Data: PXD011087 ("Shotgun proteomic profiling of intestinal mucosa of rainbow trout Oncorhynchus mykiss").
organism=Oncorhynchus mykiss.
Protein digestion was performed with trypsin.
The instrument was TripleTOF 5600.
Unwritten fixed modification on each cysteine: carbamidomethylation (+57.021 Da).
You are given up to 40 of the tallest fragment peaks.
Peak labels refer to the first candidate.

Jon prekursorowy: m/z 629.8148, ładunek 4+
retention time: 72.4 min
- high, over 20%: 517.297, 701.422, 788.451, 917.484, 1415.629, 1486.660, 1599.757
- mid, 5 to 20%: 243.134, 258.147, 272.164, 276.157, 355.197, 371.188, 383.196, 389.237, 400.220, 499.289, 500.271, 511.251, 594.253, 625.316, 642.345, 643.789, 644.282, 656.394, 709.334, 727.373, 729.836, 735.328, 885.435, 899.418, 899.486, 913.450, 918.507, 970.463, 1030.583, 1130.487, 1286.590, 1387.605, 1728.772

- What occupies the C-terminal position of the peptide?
  Residue: lysine (K).

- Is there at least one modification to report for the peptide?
  No.

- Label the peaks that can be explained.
  243.134 is int LE, 258.147 is y2-H2O, 276.157 is y2, 355.197 is b3, 389.237 is y3, 400.220 is int SALQ, 499.289 is y4-H2O, 500.271 is y4-NH3, 517.297 is y4, 594.253 is b10^2, 625.316 is parent-H2O^4, 643.789 is b11^2, 701.422 is y6, 727.373 is b6, 735.328 is b13-NH3^2, 788.451 is y7, 899.418 is b16-H2O^2, 899.486 is y8-H2O, 913.450 is b7, 917.484 is y8, 970.463 is b8, 1030.583 is y9, 1130.487 is b9, 1286.590 is b11, 1415.629 is b12, 1486.660 is b13, 1599.757 is b14, 1728.772 is b15

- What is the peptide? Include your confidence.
  KPEKDEWGCGVEALESALQLEK (99%)

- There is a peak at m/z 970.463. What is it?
  m/z: 970.463 | Ion: b8 | Description: the first 8 residues (KPEKDEWG), charge 1+